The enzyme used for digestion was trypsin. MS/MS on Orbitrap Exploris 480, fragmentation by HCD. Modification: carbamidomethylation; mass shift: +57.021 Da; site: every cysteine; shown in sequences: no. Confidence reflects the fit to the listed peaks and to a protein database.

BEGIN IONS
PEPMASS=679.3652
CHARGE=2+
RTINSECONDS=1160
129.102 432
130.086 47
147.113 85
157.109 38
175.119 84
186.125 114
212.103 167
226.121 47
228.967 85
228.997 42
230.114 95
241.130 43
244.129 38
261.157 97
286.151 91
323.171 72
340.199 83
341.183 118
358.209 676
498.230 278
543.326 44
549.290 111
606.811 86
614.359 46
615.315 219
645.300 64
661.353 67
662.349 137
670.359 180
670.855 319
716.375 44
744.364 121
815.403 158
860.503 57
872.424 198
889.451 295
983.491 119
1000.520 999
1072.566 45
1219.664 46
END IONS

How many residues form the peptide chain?
Peptide length = 12 residues.

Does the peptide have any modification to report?
No, none.

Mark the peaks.
m/z 147.11: y1 +K
m/z 261.16: y2 +N
m/z 358.21: y3 +P
m/z 543.33: y5 +GK
m/z 614.36: y6 +A
m/z 860.50: y8 +FV
m/z 1072.57: y10 +PD
m/z 286.15: b2 +RE
m/z 498.23: b4 +PD
m/z 645.30: b5 +F
m/z 744.36: b6 +V
m/z 815.40: b7 +A
m/z 872.42: b8 +G
m/z 1000.52: b9 +K
m/z 549.29: b10^2 +P
m/z 129.10: y1-H2O
m/z 130.09: y1-NH3
m/z 244.13: y2-NH3
m/z 340.20: y3-H2O
m/z 341.18: y3-NH3
m/z 983.49: b9-NH3
m/z 716.38: a6
m/z 670.36: prec-H2O^2
m/z 670.86: prec-NH3^2
m/z 186.13: internal-GK
m/z 212.10: internal-PN

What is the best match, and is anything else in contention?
{"REPDFVAGKPNK": "99%"}

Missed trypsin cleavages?
1: after R1.

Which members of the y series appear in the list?
y1, y2, y3, y5, y6, y8 and y10.